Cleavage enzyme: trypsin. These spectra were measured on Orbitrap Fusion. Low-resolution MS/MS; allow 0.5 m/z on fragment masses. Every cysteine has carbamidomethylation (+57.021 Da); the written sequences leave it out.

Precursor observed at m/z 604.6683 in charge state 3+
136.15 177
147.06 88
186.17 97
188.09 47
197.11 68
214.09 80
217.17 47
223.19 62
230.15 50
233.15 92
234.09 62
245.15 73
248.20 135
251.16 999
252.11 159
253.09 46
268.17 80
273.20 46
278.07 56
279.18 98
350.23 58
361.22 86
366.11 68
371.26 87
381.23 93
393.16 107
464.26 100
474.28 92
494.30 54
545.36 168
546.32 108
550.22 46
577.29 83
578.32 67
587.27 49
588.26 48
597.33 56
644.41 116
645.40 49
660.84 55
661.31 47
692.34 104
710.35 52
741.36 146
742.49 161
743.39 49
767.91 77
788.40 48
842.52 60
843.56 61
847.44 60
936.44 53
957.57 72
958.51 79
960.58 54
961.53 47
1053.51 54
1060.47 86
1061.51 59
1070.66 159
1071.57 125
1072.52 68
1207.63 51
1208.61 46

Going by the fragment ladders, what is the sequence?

The precursor ion at m/z 604.6683 carries charge 3+, so its neutral mass is 1810.983 Da.

y-ion series, C-terminus onward, starting at 19.018 (water plus a proton):
y1 147.06: +128.04 = K/Q
y2 248.20: +101.14 = T
y3 361.22: +113.02 = L/I
y4 474.28: +113.06 = L/I
y5 545.36: +71.08 = A
y6 644.41: +99.05 = V
y7 741.36: +96.95 = P
y8 842.52: +101.16 = T
y9 957.57: +115.05 = D
y10 1070.66: +113.09 = L/I
y11 1207.63: +136.97 = H
The whole peptide (MH+) lies 604.36 above the last y ion, matching an unresolved gap

The b-ion series, read from the N-terminus, with a start of 1.007 (one proton):
b2 279.18: +278.17 = perhaps D + Y, or F + M, or M + M(+15.99) (order unknown)
b3 393.16: +113.98 = N
b 742.49: +349.33 = perhaps W + Y (order unknown)

Given the precursor mass, the b ion at 393.16 and the y ion at 1207.63 break bonds that are 212.21 apart: perhaps D + P, or L/I + V (order unknown)

Together the steps give [278.17]N[212.21]HLDTPVALLT(K/Q), with each open stretch written as its mass. L is written for L/I.

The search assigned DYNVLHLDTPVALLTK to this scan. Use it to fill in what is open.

278.17 = DY (calculated 278.090)
212.21 = VL (calculated 212.152)
Calculated mass 1810.983 Da; observed 1810.983 Da.

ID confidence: secure
Fragment matches:
136.15 → immonium Y
147.06 → y(1)
230.15 → y(2)-H2O
248.20 → y(2)
251.16 → a(2)
273.20 → y(5)^2
279.18 → b(2)
361.22 → y(3)
371.26 → y(7)^2
393.16 → b(3)
464.26 → a(4)
474.28 → y(4)
545.36 → y(5)
577.29 → a(5)
587.27 → b(5)-H2O
644.41 → y(6)
645.40 → y(6) iso1
710.35 → y(13)^2
741.36 → y(7)
742.49 → b(6)
743.39 → b(6) iso1
842.52 → y(8)
957.57 → y(9)
1053.51 → b(9)-H2O
1070.66 → y(10)
1207.63 → y(11)
1208.61 → y(11) iso1